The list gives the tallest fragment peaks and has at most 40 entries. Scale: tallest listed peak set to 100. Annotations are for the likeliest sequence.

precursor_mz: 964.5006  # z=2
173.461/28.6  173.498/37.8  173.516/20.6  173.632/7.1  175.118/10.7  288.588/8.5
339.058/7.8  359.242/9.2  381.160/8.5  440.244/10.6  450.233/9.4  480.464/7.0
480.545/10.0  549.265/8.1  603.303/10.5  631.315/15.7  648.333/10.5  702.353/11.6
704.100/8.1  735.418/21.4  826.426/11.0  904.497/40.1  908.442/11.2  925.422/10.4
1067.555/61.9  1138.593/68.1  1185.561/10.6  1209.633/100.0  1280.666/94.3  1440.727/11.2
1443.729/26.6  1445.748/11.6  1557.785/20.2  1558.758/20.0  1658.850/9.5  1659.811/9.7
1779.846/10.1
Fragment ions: 175.118 is y1, 359.242 is y3, 631.315 is b6-NH3, 648.333 is b6, 702.353 is b7-NH3, 904.497 is y8, 1067.555 is y9, 1138.593 is y10, 1209.633 is y11, 1280.666 is y12, 1443.729 is y13, 1557.785 is y14, 1658.850 is y15
ID: VGLTNYAAAYC[Carboxymethyl]TGLLLAR
Probability correct: 99%
Also possible: -
PTMs: carboxymethylation on C11
Backbone bonds with an ion: 10 of 17

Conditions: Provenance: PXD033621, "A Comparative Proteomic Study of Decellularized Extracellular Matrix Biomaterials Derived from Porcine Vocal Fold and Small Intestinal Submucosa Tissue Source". The sample was sourced from Sus scrofa. The sample: material: vocal fold; treatment: native (not decellularized). Protease for the digest: trypsin. Recorded on Orbitrap Fusion.